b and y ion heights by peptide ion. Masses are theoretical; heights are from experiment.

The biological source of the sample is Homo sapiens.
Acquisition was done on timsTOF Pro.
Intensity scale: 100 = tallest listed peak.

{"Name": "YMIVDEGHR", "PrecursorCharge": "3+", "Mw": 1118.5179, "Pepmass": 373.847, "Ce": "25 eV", "peak_list": [[307.14, 38, "y5++"], [356.67, 34, "y6++"], [369.20, 83, "y3"], [408.20, 23, "b3"], [413.21, 23, "y7++"], [498.24, 50, "y4"], [613.27, 100, "y5"], [712.34, 81, "y6"], [825.42, 43, "y7"], [956.46, 24, "y8"]]}

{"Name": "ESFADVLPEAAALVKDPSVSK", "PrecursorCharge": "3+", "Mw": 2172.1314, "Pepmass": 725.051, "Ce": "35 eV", "peak_list": [[217.08, 33, "b2"], [364.15, 14, "b3"], [435.19, 39, "b4"], [486.79, 14, "y9++"], [517.30, 100, "y5"], [550.21, 24, "b5"], [593.35, 30, "y12++"], [632.32, 32, "y6"], [649.28, 23, "b6"], [706.39, 66, "y14++"], [760.42, 17, "y7"], [762.37, 23, "b7"], [762.94, 87, "y15++"], [812.47, 26, "y16++"], [859.49, 28, "y8"], [869.98, 32, "y17++"], [877.45, 13, "b17++"], [905.50, 22, "y18++"], [972.57, 36, "y9"], [1022.55, 3, "y20++"], [1043.61, 17, "y10"], [1114.65, 16, "y11"], [1185.68, 56, "y12"], [1411.78, 22, "y14"]]}

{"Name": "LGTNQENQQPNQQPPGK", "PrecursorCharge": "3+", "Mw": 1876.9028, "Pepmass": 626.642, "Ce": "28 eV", "peak_list": [[272.16, 100, "b3"], [301.19, 54, "y3"], [398.24, 13, "y4"], [433.23, 66, "y8++"], [526.30, 40, "y5"], [643.30, 85, "b6"], [757.35, 6, "b7"], [768.40, 54, "y7"], [865.45, 53, "y8"], [993.51, 38, "y9"], [1013.46, 23, "b9"]]}

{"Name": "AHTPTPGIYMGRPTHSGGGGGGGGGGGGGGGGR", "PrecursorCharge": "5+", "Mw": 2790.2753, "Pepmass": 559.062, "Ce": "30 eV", "peak_list": [[289.16, 100, "y3"], [310.15, 60, "b3"], [403.20, 68, "y5"], [460.23, 64, "y6"], [517.25, 67, "y7"], [1052.49, 52, "b23++"]]}

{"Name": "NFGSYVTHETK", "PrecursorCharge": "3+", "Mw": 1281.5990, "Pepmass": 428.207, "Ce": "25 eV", "peak_list": [[319.14, 68, "b3"], [357.69, 100, "y6++"], [377.20, 48, "y3"], [439.22, 51, "y7++"], [453.71, 7, "b8++"], [514.26, 35, "y4"], [615.31, 80, "y5"], [714.38, 49, "y6"], [877.44, 50, "y7"], [1021.49, 38, "y9"]]}

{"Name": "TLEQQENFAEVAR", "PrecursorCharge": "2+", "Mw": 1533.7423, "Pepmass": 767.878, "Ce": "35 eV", "peak_list": [[246.16, 32, "y2"], [344.18, 37, "b3"], [345.22, 46, "y3"], [472.24, 32, "b4"], [474.27, 24, "y4"], [545.30, 77, "y5"], [600.30, 75, "b5"], [692.37, 26, "y6"], [729.34, 26, "b6"], [806.42, 100, "y7"], [843.38, 28, "b7"], [935.46, 18, "y8"], [990.45, 15, "b8"], [1063.52, 37, "y9"], [1191.58, 20, "y10"], [1320.62, 26, "y11"]]}